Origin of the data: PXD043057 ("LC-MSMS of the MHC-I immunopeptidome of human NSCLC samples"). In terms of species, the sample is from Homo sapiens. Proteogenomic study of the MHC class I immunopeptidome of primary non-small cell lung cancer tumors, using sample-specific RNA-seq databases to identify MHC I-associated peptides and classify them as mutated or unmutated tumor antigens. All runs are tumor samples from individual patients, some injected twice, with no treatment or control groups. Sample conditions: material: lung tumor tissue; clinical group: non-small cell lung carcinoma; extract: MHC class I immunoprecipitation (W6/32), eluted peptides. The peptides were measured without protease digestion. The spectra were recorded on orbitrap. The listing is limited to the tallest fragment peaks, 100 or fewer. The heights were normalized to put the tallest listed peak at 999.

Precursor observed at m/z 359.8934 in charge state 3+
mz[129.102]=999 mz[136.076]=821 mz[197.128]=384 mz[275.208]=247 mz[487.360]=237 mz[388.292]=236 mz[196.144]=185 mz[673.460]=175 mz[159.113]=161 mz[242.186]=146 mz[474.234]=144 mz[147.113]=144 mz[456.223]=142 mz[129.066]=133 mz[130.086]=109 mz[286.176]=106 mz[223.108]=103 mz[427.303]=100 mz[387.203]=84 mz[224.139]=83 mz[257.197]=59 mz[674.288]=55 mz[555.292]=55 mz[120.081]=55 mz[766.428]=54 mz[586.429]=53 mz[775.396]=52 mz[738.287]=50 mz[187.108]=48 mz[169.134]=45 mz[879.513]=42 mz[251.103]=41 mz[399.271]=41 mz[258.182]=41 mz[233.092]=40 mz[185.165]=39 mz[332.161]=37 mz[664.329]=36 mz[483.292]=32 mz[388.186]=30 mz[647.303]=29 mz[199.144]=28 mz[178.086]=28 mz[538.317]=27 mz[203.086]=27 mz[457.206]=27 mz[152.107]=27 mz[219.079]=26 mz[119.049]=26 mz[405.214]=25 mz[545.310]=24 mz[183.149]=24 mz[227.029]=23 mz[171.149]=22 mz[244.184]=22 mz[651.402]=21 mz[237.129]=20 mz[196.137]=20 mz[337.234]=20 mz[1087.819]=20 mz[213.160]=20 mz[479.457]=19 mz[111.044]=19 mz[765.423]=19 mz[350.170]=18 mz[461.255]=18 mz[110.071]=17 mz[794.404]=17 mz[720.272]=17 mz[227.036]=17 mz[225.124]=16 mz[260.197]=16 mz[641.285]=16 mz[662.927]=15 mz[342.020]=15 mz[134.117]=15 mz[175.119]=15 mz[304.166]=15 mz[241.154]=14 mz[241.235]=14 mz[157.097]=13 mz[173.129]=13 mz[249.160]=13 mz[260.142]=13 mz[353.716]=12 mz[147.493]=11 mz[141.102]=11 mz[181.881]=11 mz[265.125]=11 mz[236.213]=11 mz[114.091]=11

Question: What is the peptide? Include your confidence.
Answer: QIYSVVLKK, confident, 99%

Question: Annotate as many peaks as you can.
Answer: 129.102: y1-H2O, 130.086: y1-NH3, 136.076: imm. Y, 147.113: y1, 224.139: b2-H2O, 225.124: b2-NH3, 244.184: y4^2, 257.197: y2-H2O, 258.182: y2-NH3, 275.208: y2, 286.176: int(SVV), 332.161: int(YSV-H2O), 337.234: y6^2, 350.170: int(YSV), 387.203: b3-H2O, 388.186: b3-NH3, 388.292: y3, 405.214: b3, 474.234: b4-H2O, 487.360: y4, 586.429: y5, 673.460: y6